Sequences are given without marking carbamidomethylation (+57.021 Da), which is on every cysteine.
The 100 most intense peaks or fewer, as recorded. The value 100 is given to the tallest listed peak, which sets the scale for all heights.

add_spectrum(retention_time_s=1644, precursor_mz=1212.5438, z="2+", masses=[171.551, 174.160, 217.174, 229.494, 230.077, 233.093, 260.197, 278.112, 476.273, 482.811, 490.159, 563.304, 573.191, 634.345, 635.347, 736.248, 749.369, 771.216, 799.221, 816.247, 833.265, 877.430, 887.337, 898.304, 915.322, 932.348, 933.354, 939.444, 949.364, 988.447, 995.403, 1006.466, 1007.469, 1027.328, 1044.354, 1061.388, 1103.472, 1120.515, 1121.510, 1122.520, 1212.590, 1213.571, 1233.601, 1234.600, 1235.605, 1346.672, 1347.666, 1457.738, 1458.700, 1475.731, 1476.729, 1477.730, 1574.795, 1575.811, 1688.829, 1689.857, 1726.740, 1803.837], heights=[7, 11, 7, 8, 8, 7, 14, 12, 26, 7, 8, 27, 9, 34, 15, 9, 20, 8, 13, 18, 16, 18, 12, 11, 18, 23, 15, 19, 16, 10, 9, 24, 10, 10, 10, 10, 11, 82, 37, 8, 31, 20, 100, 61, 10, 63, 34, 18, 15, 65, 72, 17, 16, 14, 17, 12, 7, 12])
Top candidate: YNDNNDNVEILNEQDASSELK, almost certain
Error: +0.2 ppm | Share of listed intensity explained: 79% | Backbone bonds with an ion: 15 of 20 | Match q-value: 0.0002 | Observed mass: 2423.073 Da
Fragment assignments: 230.077 ND internal, 260.197 y2, 278.112 b2, 476.273 y4, 490.159 b4-NH3, 563.304 y5, 634.345 y6, 635.347 y6 isotope, 736.248 b6, 749.369 y7, 833.265 b7-NH3, 877.430 y8, 932.348 b8-NH3, 933.354 b8-NH3 isotope, 949.364 b8, 988.447 y9-H2O, 1006.466 y9, 1007.469 y9 isotope, 1061.388 b9-NH3, 1103.472 y10-NH3, 1120.515 y10, 1121.510 y10 isotope, 1122.520 y10 2nd isotope, 1233.601 y11, 1234.600 y11 isotope, 1235.605 y11 2nd isotope, 1346.672 y12, 1347.666 y12 isotope, 1457.738 y13-H2O, 1458.700 y13-NH3, 1475.731 y13, 1476.729 y13 isotope, 1477.730 y13 2nd isotope, 1574.795 y14, 1575.811 y14 isotope, 1688.829 y15, 1803.837 y16

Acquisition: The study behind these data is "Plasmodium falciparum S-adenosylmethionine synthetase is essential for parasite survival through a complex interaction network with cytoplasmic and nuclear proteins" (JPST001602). Experimental condition: organism: Plasmodium falciparum; strain: NF54; extract: streptavidin pull-down of biotinylated proteins; method: nanoLC-MS/MS Orbitrap Exploris 480 DDA positive mode. Protease used: trypsin. Precursors were fragmented using HCD.